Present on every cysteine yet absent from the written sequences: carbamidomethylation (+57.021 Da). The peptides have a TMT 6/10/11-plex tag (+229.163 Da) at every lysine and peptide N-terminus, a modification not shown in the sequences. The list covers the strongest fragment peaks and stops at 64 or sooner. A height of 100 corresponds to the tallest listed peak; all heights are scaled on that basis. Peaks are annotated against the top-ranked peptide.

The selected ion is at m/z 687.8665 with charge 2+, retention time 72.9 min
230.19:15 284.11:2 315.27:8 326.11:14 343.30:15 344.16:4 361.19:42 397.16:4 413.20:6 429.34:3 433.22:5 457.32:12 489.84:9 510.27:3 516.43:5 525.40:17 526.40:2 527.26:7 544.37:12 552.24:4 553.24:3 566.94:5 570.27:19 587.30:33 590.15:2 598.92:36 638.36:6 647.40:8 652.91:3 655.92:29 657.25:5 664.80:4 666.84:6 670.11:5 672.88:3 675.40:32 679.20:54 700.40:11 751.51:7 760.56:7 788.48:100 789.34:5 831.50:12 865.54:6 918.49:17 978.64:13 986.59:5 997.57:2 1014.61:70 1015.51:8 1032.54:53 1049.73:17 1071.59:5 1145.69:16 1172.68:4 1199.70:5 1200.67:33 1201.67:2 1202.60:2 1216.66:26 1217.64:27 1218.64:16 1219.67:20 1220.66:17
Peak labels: 361.19 y3 +GER; 587.30 y5 +PE; 700.40 y6 +L; 831.50 y7 +M; 918.49 y8 +S; 1032.54 y9 +N; 343.30 b1 +L; 457.32 b2 +N; 544.37 b3 +S; 675.40 b4 +M; 788.48 b5 +L; 1014.61 b7 +PE; 1071.59 b8 +G; 1200.67 b9 +E; 570.27 y5-NH3; 527.26 b3-NH3; 657.25 b4-H2O; 997.57 b7-NH3; 315.27 a1; 429.34 a2; 516.43 a3; 647.40 a4; 760.56 a5; 986.59 a7; 1172.68 a9; 679.20 p-H2O^2+; 789.34 b5 isotope; 1201.67 b9 isotope
Best candidate: LNSMLPEGER (99%)
PTMs: only the fixed ones | Precursor mass error: +0.6 ppm | Share of listed intensity explained: 61% | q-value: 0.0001 | Protein: BLOC-1-related complex subunit 5 (BORCS5, Q969J3) | Position in protein: 173-182 | Taxon: Homo sapiens | Stretches of unproven order: P6-E7

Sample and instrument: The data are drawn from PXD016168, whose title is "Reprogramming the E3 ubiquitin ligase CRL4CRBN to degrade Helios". Origin (species): Homo sapiens. Recorded for this sample: run type: fraction series; strain: Jurkat; material: cells; health: T-cell acute lymphoblastic leukemia cell line; time: 4 hours; tmt channels: vehicle (DMSO) x3, ALV1 1 µM, ALV2 1 µM; fraction: 8. Proteins were subjected to digestion with trypsin. Instrument and fragmentation method: Orbitrap Fusion Lumos, CID. MS2 resolution: low (0.5 m/z tolerance).